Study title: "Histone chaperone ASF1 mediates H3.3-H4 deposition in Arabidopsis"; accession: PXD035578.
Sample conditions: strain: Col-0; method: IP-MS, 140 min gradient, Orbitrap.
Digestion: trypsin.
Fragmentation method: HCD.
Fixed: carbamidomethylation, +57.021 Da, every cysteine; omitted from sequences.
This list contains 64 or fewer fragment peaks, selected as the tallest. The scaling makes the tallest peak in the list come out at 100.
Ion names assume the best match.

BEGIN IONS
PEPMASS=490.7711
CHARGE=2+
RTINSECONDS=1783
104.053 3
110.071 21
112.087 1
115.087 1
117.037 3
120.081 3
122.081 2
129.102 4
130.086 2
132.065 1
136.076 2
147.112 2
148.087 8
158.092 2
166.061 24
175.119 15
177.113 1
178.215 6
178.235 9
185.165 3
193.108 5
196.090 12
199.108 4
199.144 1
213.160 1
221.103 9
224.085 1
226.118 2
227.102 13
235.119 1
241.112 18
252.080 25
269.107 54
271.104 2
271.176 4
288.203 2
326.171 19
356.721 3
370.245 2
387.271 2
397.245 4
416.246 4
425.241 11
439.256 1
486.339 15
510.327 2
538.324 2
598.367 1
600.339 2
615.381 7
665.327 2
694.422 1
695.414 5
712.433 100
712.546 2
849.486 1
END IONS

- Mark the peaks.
  * 175.12 = y1
* 288.20 = y2
* 387.27 = y3
* 486.34 = y4
* 615.38 = y5
* 712.43 = y6
* 356.72 = y6^2+
* 849.49 = y7
* 269.11 = b2
* 158.09 = y1-NH3
* 271.18 = y2-NH3
* 370.25 = y3-NH3
* 694.42 = y6-H2O
* 695.41 = y6-NH3
* 416.25 = y7-H2O^2+
* 241.11 = a2
* 185.17 = VL-CO internal
* 199.11 = PE-CO internal
* 199.14 = VV internal
* 213.16 = VL internal
* 227.10 = PE internal
* 235.12 = HP internal
* 326.17 = PEV internal
* 425.24 = PEVV internal
* 538.32 = PEVVL internal
* 104.05 = Imm-M
* 110.07 = Imm-H
* 112.09 = Imm-R-NH3

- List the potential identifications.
    MHPEVVLR: almost certain, 99%